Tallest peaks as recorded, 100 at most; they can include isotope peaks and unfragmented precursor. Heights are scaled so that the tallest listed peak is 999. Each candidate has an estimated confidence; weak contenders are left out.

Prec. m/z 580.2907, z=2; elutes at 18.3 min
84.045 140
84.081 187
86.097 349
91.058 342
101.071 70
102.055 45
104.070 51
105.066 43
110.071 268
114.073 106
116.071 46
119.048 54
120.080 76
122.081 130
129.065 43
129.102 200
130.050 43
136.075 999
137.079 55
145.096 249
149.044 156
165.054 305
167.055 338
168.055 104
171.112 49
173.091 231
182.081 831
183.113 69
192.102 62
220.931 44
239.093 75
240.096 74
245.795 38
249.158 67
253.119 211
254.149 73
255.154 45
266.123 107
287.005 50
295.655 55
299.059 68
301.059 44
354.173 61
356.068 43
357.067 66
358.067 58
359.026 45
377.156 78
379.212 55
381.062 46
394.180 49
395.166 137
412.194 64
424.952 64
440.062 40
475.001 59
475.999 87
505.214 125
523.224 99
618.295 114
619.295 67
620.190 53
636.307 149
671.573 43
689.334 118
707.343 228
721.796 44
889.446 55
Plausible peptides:
1. EQHQLAVTAY	99%
Mods: none; Precursor mass error: -0.1 ppm; Cleavages seen: 6 of 9; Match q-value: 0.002; Protein: Eukaryotic translation initiation factor 3 subunit A (EIF3A, Q14152); Position in protein: 548-557; Protein's organism: Homo sapiens; Stretches of unproven order: E1-H3, V7-T8
Fragment ions:
- E-H2O immonium, 84.045
- L/I immonium, 86.097
- Q immonium, 101.071
- a1, 102.055
- H immonium, 110.071
- Y immonium, 136.075
- Y immonium+i, 137.079
- int. TA-CO, 145.096
- int. AV, 171.112
- int. TA, 173.091
- y1, 182.081
- y2, 253.119
- int. QH, 266.123
- b6^2, 354.173
- b3-H2O, 377.156
- int. QHQ, 394.180
- b3, 395.166
- b4-H2O, 505.214
- b4, 523.224
- b5-H2O, 618.295
- b5-H2O+i, 619.295
- b5, 636.307
- b6-H2O, 689.334
- b6, 707.343
- b8-H2O, 889.446

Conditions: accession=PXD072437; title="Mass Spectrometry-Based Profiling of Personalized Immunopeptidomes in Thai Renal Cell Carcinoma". Sample organism: Homo sapiens. Experimental condition: material: kidney tumour tissue; clinical group: renal cell carcinoma; extract: HLA class I immunopeptides (W6/32 immunoprecipitation); fraction: 1. Sample preparation did not include digestion with a protease. The instrument was Q Exactive HF.